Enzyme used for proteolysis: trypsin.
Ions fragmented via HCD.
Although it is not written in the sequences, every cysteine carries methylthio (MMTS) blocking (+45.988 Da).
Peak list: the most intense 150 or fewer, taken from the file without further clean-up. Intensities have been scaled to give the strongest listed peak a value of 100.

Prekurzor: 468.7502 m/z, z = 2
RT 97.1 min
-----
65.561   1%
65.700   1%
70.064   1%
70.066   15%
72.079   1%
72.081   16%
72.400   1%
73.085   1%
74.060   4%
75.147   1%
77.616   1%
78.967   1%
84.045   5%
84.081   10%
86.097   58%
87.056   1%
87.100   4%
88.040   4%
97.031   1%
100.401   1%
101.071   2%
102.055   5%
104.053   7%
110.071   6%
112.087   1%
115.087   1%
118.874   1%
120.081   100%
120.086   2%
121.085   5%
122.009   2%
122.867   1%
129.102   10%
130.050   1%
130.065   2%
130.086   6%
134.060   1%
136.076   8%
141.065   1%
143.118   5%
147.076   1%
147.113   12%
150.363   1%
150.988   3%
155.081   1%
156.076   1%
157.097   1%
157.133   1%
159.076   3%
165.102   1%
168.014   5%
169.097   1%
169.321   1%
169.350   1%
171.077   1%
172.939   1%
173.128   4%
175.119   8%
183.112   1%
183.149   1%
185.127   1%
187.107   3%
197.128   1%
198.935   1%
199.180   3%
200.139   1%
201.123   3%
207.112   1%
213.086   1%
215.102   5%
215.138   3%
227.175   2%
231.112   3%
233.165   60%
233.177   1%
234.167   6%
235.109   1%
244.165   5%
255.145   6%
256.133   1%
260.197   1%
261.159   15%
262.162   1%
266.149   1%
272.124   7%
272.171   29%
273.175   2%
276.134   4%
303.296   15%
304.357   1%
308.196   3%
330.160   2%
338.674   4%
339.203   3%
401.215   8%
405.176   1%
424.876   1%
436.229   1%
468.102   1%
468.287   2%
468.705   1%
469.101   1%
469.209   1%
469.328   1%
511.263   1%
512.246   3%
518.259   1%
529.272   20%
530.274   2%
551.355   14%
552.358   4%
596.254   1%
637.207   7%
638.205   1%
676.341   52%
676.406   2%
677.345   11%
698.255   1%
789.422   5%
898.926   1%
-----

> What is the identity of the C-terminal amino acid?
Arginine (R).

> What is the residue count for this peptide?
7 residues long.

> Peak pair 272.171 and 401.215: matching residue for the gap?
With a residue mass of 129.043, glutamate (E) matches the gap of 129.044.

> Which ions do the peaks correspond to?
70.066 → immonium P
84.045 → immonium E-H2O
86.097 → immonium L/I
87.100 → immonium L/I iso1
101.071 → immonium Q
102.055 → immonium E
112.087 → immonium R-NH3
120.081 → immonium F
121.085 → immonium F iso1
175.119 → y1
233.165 → a2
234.167 → a2 iso1
255.145 → y2-NH3
256.133 → y4-H2O^2+
261.159 → b2
262.162 → b2 iso1
272.171 → y2
273.175 → y2 iso1
276.134 → internal FQ
330.160 → y5-NH3^2+
338.674 → y5^2+
401.215 → y3
405.176 → internal FQE
511.263 → y4-H2O
512.246 → y4-NH3
518.259 → internal LFQE
529.272 → y4
530.274 → y4 iso1
676.341 → y5
677.345 → y5 iso1
789.422 → y6

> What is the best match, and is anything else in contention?
1. FLFQEPR | 99%